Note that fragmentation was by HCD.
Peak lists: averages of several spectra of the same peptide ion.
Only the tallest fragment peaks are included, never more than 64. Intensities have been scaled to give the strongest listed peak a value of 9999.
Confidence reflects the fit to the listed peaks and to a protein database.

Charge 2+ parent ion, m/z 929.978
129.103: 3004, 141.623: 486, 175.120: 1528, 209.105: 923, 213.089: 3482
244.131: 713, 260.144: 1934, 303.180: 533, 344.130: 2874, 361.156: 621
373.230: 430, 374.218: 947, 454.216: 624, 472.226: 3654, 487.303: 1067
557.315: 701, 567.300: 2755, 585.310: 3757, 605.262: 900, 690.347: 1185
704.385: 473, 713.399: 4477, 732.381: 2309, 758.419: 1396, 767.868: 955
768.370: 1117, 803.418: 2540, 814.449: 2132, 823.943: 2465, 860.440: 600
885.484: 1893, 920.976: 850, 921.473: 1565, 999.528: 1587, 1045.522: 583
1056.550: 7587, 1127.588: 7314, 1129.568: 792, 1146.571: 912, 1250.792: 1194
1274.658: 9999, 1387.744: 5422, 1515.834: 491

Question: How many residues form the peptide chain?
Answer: Its length is 17 residues.

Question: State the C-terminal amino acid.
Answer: Arginine, R.

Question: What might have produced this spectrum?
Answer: PDMKLFAGNATPELAQR - 0.99

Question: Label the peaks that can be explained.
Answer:
175.12 y1
213.09 b2
260.14 internal MK
303.18 y2
344.13 b3
373.23 internal MKL
374.22 y3
454.22 b4-H2O
472.23 b4
487.30 y4
557.32 a5
567.30 b5-H2O
585.31 b5
704.39 a6
713.40 y6
732.38 b6
758.42 y14²⁺
803.42 b7
814.45 y7
823.94 y15²⁺
860.44 b8
885.48 y8
920.98 parent-H2O²⁺
921.47 parent-NH3²⁺
999.53 y9
1045.52 b10
1056.55 y10
1127.59 y11
1146.57 b11
1274.66 y12
1387.74 y13
1515.83 y14

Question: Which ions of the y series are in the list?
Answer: y1, y2, y3, y4, y6, y7, y8, y9, y10, y11, y12, y13, y14 and y15.

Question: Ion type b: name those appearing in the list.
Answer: b2, b3, b4, b5, b6, b7, b8, b10 and b11.

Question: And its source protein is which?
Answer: Ribose-phosphate pyrophosphokinase (prs, P0A717), residues 2 to 18.